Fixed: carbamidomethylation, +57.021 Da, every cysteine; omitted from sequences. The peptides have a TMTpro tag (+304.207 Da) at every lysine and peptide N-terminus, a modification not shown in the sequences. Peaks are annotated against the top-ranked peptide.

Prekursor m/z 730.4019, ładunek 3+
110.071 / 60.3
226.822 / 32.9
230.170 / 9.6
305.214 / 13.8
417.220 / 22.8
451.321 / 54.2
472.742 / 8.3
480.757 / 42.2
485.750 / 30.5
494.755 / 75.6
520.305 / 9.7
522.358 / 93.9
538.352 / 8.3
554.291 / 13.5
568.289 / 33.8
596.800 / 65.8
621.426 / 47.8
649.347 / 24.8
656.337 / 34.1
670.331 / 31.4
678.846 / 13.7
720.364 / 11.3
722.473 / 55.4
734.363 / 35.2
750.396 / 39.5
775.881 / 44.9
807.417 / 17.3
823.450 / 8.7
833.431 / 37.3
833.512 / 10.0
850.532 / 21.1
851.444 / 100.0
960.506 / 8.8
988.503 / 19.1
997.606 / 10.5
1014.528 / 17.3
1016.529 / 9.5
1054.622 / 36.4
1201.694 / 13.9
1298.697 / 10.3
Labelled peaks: b5 (851.444), y2 (522.358), b6 2+ (494.755), b8 2+ (596.800), imm. H (110.071), y4 (722.473), y1 (451.321), y3 (621.426), b11-H2O 2+ (775.881), b4 (750.396), b5-H2O (833.431), y7 (1054.622), b10 2+ (734.363), b7 2+ (568.289), b9 2+ (670.331), b6-H2O 2+ (485.750), b3 (649.347), y5 (850.532), b6 (988.503), y8 (1201.694), cleaved tag (305.214), y6 (997.606), y5-NH3 (833.512), b2 (520.305), a6 (960.506), a5 (823.450)
Hits:
* SQETTHFGFQTVAK (99%)
PTMs: only the fixed ones
Error: +3.0 ppm
Cleavages seen: 12 of 13
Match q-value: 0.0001
Order taken from the database: S1-Q2

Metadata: The protein sample was treated with trypsin for digestion. Mass spectrometer used: Orbitrap Fusion Lumos.